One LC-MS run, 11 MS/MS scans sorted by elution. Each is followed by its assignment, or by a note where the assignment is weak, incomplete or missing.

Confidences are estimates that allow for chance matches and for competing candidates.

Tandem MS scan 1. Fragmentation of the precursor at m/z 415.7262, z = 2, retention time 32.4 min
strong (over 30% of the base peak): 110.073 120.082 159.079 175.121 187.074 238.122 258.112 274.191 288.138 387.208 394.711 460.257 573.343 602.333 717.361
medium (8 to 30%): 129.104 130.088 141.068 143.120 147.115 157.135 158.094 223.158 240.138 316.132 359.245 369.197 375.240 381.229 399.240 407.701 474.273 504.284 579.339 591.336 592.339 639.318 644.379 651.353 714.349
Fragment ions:
m/z 175.121: y1 +R
m/z 274.191: y2 +V
m/z 460.257: y4 +AD
m/z 573.343: y5 +I
m/z 644.379: y6 +A
m/z 187.074: b2 +DA
m/z 258.112: b3 +A
m/z 158.094: y1-NH3
m/z 159.079: a2
Proposed peptides:
  DAAIADVR (high, 85%)
  anything else (very low, 15%)
Mods: none | Precursor error: +10.2 ppm | Matched intensity: 34% | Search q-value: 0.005

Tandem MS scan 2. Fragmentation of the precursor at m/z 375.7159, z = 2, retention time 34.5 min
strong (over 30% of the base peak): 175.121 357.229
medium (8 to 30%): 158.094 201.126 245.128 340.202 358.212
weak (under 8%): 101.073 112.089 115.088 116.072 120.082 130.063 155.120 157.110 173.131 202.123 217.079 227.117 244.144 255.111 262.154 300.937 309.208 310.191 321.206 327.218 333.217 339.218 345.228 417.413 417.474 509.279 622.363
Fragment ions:
m/z 509.279: y4
m/z 622.363: y5 +I
m/z 101.073: a2
m/z 120.082: immonium F
Proposed peptides:
  GAINFTK (low, 50%)
  anything else (low, 50%)

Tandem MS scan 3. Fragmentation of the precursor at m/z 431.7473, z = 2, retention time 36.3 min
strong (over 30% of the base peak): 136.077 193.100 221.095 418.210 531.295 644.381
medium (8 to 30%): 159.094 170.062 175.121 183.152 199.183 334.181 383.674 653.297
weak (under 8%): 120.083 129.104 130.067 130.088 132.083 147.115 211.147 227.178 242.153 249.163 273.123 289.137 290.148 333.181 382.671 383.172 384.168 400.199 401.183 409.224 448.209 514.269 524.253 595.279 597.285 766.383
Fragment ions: none made
Proposed peptides: not identified

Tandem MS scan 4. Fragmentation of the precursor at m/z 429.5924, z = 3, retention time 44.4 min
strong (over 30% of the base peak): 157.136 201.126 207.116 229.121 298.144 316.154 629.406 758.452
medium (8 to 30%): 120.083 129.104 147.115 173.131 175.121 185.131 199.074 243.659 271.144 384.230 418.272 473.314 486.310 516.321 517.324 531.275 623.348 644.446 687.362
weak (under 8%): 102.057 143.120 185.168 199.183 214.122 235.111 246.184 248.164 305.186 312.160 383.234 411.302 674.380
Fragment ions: none made
Proposed peptides: unidentified

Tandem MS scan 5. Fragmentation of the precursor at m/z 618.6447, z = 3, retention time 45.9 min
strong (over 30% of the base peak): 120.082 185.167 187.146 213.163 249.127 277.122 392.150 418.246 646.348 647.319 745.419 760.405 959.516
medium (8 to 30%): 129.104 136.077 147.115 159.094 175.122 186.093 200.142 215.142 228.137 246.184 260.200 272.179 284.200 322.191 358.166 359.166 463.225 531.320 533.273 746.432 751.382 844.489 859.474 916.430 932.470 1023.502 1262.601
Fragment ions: none made
Proposed peptides: no reliable match

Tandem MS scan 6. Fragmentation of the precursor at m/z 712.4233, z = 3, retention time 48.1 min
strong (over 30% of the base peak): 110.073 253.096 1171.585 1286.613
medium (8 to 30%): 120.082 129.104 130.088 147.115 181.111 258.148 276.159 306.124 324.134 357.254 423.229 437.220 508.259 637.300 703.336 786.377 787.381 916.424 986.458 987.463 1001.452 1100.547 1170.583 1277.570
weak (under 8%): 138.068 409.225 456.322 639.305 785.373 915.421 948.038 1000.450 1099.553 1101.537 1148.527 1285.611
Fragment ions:
m/z 147.115: y1 +K
m/z 357.254: y3 +PL
m/z 456.322: y4 +V
m/z 130.088: y1-NH3
m/z 409.225: y7-H2O++
m/z 110.073: immonium H
Proposed peptides:
  KLVLNQPIHSLGYTDVPLK (low, 60%)
  anything else (low, 40%)

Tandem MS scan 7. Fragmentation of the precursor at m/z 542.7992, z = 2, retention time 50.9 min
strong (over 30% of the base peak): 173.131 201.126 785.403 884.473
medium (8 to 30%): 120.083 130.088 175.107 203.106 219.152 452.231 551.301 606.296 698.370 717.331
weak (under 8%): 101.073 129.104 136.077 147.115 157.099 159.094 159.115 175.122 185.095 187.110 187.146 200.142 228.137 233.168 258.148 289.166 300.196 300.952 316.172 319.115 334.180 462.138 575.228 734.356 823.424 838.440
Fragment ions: none made
Proposed peptides: no confident match

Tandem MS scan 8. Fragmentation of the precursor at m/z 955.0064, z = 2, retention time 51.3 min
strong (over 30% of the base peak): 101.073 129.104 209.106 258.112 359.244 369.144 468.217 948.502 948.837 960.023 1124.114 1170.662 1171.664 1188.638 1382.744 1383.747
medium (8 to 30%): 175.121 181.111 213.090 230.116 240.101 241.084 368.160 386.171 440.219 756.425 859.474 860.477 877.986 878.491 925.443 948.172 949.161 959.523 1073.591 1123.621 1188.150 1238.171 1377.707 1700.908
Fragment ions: none made
Proposed peptides: no confident match

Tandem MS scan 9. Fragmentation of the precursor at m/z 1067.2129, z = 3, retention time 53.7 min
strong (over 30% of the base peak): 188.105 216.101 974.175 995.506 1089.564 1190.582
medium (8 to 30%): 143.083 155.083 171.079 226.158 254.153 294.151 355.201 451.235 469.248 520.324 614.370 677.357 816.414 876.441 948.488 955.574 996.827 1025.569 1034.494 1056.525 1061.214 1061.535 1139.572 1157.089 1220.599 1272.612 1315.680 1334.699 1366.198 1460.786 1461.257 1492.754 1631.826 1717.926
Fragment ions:
m/z 294.151: y2 +M(ox)K
m/z 520.324: y4 +LL
m/z 1089.564: y9
m/z 1220.599: y10 +M
m/z 1631.826: y14
m/z 816.414: y14++
m/z 1157.089: y22++
m/z 1366.198: y26++
m/z 1492.754: y29++ +PGV
m/z 995.506: y29+++
m/z 216.101: b2 +NT
m/z 469.248: b5 +PGV
m/z 1025.569: y9-CH4SO
m/z 1315.680: y11-H2O
m/z 451.235: b5-H2O
m/z 188.105: a2
m/z 1061.214: parent-H2O+++
m/z 1061.535: parent-NH3+++
m/z 155.083: int. PG
m/z 226.158: int. KP
m/z 254.153: int. PGV
m/z 355.201: int. TPGV
Proposed peptides:
  NTPGVTGFLGSHGAGSKPNSLMPEEVDLLM(ox)K (low, 60%)
  anything else (low, 40%)

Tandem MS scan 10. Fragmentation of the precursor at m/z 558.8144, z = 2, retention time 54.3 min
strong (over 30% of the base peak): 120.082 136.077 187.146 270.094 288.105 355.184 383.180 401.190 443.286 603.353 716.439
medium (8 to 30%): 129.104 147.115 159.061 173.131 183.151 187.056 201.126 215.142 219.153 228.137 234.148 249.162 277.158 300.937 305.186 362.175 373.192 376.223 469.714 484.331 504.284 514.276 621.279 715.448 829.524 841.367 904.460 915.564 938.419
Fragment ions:
m/z 147.115: y1 +K
m/z 305.186: y3 +TG
m/z 376.223: y4 +A
m/z 716.439: y8
m/z 829.524: y9 +I
m/z 288.105: b2 +(ac)-MN
m/z 401.190: b3 +I
m/z 129.104: y1-H2O
m/z 270.094: b2-H2O
m/z 383.180: b3-H2O
m/z 373.192: a3
Proposed peptides:
  (ac)-MNIGIIGATGK (low, 60%)
  (ac)-MNIIGIGATGK (very low, 10%)
  anything else (very low, 30%)

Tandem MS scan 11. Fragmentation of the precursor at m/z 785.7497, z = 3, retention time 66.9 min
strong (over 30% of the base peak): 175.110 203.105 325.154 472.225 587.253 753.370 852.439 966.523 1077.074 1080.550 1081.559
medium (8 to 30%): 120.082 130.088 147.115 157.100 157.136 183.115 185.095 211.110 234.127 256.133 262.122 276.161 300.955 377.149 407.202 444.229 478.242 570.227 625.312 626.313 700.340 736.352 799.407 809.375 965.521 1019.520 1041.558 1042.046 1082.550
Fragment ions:
m/z 147.115: y1 +K
m/z 809.375: y7
m/z 1019.520: y9 +PL
m/z 1041.558: y19++
m/z 1077.074: y20++ +A
m/z 203.105: b2 +TT
m/z 130.088: y1-NH3
m/z 185.095: b2-H2O
m/z 256.133: b3-H2O
m/z 175.110: a2
m/z 120.082: immonium F
Proposed peptides:
  TTAGTDAILHLIEPLGFDLDDK (low, 60%)
  anything else (low, 40%)
Looks chimeric with: QVNFDLVQFAMEK (2+, m/z 784.90): y2 276.161, y3 407.202, y4 478.242, y5 625.312, y6 753.370, y7 852.439, y8 965.521, y9 1080.550

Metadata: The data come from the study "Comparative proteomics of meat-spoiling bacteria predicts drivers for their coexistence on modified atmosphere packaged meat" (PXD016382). The sample: material: bacterial cells; medium: meat simulation medium; time: exponential growth phase. Peptides were generated by digestion with trypsin. Instrument: Q Exactive HF-X, HCD.